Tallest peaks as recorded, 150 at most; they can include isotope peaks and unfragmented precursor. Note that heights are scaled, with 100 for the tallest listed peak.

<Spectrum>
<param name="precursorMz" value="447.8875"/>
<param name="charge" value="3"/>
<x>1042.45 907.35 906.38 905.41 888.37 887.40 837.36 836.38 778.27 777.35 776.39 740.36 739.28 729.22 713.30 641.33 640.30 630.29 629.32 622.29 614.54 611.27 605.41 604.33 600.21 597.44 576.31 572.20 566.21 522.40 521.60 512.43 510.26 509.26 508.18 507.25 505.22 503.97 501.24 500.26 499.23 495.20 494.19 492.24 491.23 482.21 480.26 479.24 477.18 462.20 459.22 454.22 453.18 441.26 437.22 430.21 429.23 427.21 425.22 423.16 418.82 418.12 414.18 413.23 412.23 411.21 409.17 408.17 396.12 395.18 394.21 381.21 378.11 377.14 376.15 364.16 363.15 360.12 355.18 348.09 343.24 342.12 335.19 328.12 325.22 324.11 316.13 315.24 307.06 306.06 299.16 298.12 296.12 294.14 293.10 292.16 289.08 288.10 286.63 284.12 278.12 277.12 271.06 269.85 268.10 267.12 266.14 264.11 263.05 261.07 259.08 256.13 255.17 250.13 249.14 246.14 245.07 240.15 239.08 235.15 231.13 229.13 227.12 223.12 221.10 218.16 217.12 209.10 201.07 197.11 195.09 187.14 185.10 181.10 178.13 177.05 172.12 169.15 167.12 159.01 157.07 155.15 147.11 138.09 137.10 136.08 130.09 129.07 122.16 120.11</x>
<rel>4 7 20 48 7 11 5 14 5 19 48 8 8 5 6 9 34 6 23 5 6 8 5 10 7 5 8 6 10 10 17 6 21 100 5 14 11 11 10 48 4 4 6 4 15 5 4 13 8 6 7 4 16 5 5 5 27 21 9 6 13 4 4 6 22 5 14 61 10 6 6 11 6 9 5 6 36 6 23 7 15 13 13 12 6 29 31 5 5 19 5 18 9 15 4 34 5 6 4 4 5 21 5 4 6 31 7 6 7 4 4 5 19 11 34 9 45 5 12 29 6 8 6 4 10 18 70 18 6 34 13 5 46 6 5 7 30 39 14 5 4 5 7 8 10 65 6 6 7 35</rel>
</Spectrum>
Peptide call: LGEHEFEALMR(+10.01)
How sure: high, 99%
Elemental formula: C52[13C]6H90N12[15N]4O18S | Matched intensity: 23% | Backbone bonds with an ion: 8 of 10 | From protein: Beta-adducin (ADD2, P35612) | Protein positions: 360-370 | Measured neutral mass: 1340.641 Da | Order taken from the database: L1-E3
Fragment annotation: 120.11 = imm. F; 167.12 = y(1)-H2O; 185.10 = y(1); 298.12 = y(2)-H2O; 316.13 = y(2); 412.23 = y(3)-NH3; 413.23 = y(3)-NH3 13C; 429.23 = y(3); 430.21 = y(3) 13C; 437.22 = b(4); 453.18 = y(7)++; 500.26 = y(4); 501.24 = y(4) 13C; 566.21 = b(5); 629.32 = y(5); 630.29 = y(5) 13C; 713.30 = b(6); 776.39 = y(6); 777.35 = y(6) 13C; 905.41 = y(7); 906.38 = y(7) 13C; 1042.45 = y(8)

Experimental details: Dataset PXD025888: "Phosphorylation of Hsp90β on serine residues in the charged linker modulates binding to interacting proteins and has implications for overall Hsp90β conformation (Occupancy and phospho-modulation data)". Source organism: Homo sapiens. Acquisition was done on Orbitrap Fusion. Fragment tolerance: 0.5 m/z.